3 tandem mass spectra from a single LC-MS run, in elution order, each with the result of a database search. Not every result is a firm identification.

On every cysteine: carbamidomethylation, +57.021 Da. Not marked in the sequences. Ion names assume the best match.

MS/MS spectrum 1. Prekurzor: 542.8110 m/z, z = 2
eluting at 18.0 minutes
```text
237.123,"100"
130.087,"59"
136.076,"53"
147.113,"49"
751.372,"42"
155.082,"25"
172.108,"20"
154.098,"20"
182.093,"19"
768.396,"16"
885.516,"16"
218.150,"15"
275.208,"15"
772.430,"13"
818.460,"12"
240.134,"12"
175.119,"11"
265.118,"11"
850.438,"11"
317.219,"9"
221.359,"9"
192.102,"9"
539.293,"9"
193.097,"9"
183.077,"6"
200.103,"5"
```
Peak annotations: no ion series assigned
Possible identities: no reliable match

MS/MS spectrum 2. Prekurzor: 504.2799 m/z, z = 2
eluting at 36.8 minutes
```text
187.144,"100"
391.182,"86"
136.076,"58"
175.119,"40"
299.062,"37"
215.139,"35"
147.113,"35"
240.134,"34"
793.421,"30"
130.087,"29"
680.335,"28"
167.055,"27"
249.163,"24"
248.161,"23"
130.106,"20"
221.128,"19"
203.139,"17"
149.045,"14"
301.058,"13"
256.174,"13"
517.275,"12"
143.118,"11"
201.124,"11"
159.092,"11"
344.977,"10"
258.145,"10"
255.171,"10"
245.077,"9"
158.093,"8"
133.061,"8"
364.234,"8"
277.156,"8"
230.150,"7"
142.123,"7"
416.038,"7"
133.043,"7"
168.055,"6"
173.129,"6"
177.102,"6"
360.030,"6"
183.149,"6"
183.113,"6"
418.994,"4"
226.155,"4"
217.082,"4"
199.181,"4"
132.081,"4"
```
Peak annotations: no ion series assigned
Possible identities: not identified

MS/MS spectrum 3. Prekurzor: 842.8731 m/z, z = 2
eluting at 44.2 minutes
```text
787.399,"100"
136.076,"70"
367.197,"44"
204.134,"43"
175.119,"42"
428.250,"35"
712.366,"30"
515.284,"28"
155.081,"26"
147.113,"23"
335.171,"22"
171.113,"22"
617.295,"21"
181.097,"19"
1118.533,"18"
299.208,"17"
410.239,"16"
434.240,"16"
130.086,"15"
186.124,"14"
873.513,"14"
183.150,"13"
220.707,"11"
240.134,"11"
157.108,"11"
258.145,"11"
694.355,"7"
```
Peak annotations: no ion series assigned
Possible identities: unidentified

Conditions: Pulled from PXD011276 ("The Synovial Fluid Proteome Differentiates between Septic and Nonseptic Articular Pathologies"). Source organism: Equus caballus. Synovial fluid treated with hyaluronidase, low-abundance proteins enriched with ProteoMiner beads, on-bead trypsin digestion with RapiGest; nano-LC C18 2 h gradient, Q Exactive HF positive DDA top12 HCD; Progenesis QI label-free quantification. The sample: material: synovial fluid; health: osteochondrosis; extract: ProteoMiner low-abundance protein enrichment, on-bead tryptic digest. Protein digestion was performed with trypsin.